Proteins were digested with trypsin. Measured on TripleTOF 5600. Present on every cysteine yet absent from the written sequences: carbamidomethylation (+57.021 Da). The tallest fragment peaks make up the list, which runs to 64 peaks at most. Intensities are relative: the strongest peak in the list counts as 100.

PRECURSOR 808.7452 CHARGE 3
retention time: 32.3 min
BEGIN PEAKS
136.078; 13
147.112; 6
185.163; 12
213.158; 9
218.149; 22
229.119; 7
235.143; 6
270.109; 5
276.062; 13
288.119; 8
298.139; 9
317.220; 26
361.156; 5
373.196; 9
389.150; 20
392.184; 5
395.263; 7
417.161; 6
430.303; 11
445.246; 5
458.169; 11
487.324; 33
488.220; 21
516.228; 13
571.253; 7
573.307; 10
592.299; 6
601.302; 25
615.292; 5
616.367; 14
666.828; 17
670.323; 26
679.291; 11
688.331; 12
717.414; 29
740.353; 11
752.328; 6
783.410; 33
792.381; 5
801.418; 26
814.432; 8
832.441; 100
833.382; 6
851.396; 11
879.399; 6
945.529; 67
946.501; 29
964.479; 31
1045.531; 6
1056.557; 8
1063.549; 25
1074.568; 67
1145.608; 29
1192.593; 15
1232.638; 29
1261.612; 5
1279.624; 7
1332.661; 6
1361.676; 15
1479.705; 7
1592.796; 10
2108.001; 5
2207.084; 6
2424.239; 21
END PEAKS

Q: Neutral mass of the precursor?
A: The neutral mass is 2423.214 Da, from (m/z − 1.00728) × 3.

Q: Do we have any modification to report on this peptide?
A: Modifications to report: none.

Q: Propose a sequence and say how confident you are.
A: VICDISIYVESAEIDTEGLVAK (0.99)

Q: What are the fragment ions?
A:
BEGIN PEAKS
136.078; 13 Imm-Y
147.112; 6 y1
185.163; 12 a2
213.158; 9 b2
218.149; 22 y2
229.119; 7 int(DI)
235.143; 6 unassigned
270.109; 5 int(ESA-H2O)
276.062; 13 unassigned
288.119; 8 int(ESA)
298.139; 9 unassigned
317.220; 26 y3
361.156; 5 unassigned
373.196; 9 unassigned
389.150; 20 int(ICD)
392.184; 5 int(YVE)
395.263; 7 unassigned
417.161; 6 int(ESAE)
430.303; 11 y4
445.246; 5 unassigned
458.169; 11 unassigned
487.324; 33 y5
488.220; 21 b4
516.228; 13 unassigned
571.253; 7 unassigned
573.307; 10 y11²⁺
592.299; 6 unassigned
601.302; 25 b5
615.292; 5 unassigned
616.367; 14 y6
666.828; 17 unassigned
670.323; 26 b6-H2O
679.291; 11 unassigned
688.331; 12 b6
717.414; 29 y7
740.353; 11 unassigned
752.328; 6 unassigned
783.410; 33 b7-H2O
792.381; 5 unassigned
801.418; 26 b7
814.432; 8 y8-H2O
832.441; 100 y8
833.382; 6 unassigned
851.396; 11 unassigned
879.399; 6 unassigned
945.529; 67 y9
946.501; 29 unassigned
964.479; 31 b8
1045.531; 6 b9-H2O
1056.557; 8 y10-H2O
1063.549; 25 b9
1074.568; 67 y10
1145.608; 29 y11
1192.593; 15 b10
1232.638; 29 y12
1261.612; 5 b11-H2O
1279.624; 7 b11
1332.661; 6 b12-H2O
1361.676; 15 y13
1479.705; 7 b13
1592.796; 10 b14
2108.001; 5 b19
2207.084; 6 b20
2424.239; 21 unassigned
END PEAKS

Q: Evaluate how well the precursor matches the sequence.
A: Against the calculated m/z of 808.7453, the error is -0.2 ppm.